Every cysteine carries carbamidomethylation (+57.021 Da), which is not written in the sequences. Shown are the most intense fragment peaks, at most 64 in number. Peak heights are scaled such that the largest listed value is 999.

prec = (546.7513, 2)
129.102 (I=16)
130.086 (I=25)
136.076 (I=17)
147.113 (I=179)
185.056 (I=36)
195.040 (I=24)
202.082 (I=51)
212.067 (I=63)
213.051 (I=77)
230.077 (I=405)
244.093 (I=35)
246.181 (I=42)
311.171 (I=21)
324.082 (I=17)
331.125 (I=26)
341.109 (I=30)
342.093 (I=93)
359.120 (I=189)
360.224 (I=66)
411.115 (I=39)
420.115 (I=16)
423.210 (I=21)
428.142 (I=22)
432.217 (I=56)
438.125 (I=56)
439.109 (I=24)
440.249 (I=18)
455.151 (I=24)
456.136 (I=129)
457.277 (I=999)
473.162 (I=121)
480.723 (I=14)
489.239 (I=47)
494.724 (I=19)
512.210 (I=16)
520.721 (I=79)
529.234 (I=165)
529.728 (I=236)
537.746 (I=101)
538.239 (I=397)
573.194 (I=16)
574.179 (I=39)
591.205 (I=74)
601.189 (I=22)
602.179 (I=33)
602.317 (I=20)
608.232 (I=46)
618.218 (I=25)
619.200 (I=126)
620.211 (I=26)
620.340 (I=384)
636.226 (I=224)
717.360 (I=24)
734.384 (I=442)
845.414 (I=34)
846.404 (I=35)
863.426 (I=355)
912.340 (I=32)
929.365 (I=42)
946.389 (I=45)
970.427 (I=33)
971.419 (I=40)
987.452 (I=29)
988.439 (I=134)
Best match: DNENYPNVK (confidence 0.99)
Molecular formula: C46H69N13O18
Matched intensity: 80%
Cleavages seen: 8 of 8
Order not fixed by the main ion series: none
Peaks accounted for:
129.102 (I=16) = y1-H2O
130.086 (I=25) = y1-NH3
136.076 (I=17) = imm(Y)
147.113 (I=179) = y1
185.056 (I=36) = unassigned
195.040 (I=24) = unassigned
202.082 (I=51) = a2
212.067 (I=63) = b2-H2O
213.051 (I=77) = b2-NH3
230.077 (I=405) = b2
244.093 (I=35) = int NE
246.181 (I=42) = y2
311.171 (I=21) = int PNV
324.082 (I=17) = unassigned
331.125 (I=26) = a3
341.109 (I=30) = b3-H2O
342.093 (I=93) = b3-NH3
359.120 (I=189) = b3
360.224 (I=66) = y3
411.115 (I=39) = unassigned
420.115 (I=16) = unassigned
423.210 (I=21) = y7-H2O++
428.142 (I=22) = unassigned
432.217 (I=56) = y7++
438.125 (I=56) = unassigned
439.109 (I=24) = unassigned
440.249 (I=18) = y4-NH3
455.151 (I=24) = b4-H2O
456.136 (I=129) = b4-NH3
457.277 (I=999) = y4
473.162 (I=121) = b4
480.723 (I=14) = y8-NH3++
489.239 (I=47) = y8++
494.724 (I=19) = unassigned
512.210 (I=16) = unassigned
520.721 (I=79) = unassigned
529.234 (I=165) = unassigned
529.728 (I=236) = unassigned
537.746 (I=101) = precursor-H2O++
538.239 (I=397) = precursor-NH3++
573.194 (I=16) = unassigned
574.179 (I=39) = unassigned
591.205 (I=74) = unassigned
601.189 (I=22) = unassigned
602.179 (I=33) = unassigned
602.317 (I=20) = unassigned
608.232 (I=46) = a5
618.218 (I=25) = b5-H2O
619.200 (I=126) = b5-NH3
620.211 (I=26) = unassigned
620.340 (I=384) = y5
636.226 (I=224) = b5
717.360 (I=24) = y6-NH3
734.384 (I=442) = y6
845.414 (I=34) = y7-H2O
846.404 (I=35) = y7-NH3
863.426 (I=355) = y7
912.340 (I=32) = unassigned
929.365 (I=42) = b8-NH3
946.389 (I=45) = b8
970.427 (I=33) = unassigned
971.419 (I=40) = unassigned
987.452 (I=29) = unassigned
988.439 (I=134) = unassigned

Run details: Experimental condition: run type: standard. MS2 fragmentation method: HCD. Sample: chemically synthesised peptides.